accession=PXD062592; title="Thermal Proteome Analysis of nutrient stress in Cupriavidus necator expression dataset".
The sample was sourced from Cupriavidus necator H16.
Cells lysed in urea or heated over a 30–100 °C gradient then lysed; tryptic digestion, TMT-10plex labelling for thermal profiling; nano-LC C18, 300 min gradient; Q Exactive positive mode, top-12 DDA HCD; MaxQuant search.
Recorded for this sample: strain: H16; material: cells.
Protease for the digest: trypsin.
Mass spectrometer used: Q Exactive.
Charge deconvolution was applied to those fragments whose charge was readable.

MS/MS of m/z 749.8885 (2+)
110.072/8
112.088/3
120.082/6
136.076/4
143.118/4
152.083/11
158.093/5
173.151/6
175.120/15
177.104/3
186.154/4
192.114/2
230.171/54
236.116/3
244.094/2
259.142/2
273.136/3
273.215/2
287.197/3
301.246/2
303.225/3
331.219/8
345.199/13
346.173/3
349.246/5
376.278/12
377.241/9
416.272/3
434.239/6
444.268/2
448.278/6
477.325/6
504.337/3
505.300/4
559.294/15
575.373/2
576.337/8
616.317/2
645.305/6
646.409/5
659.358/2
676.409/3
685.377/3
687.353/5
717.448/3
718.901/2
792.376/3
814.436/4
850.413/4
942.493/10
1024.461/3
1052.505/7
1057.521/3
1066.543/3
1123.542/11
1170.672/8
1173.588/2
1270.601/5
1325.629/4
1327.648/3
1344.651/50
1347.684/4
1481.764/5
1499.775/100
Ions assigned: 175.120 (y1 +R) | 434.239 (y4 +AST) | 377.241 (b1 +[+229.1629]-F) | 448.278 (b2 +A) | 505.300 (b3 +G) | 576.337 (b4 +A) | 158.093 (y1-NH3) | 259.142 (y2-NH3) | 346.173 (y3-NH3) | 349.246 (a1) | 112.088 (Imm-R-NH3) | 120.082 (Imm-F) | 230.171 (cleaved tag)
Proposed peptides: {"[+229.1629]-FAGAVSSSEASTR": "90%"}
Molecular formula: C60[13C]4H104N17[15N]O23; Theoretical neutral mass: 1497.7626 Da; Bonds covered: 6 of 12; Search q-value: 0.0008; Measured neutral mass: 1497.762 Da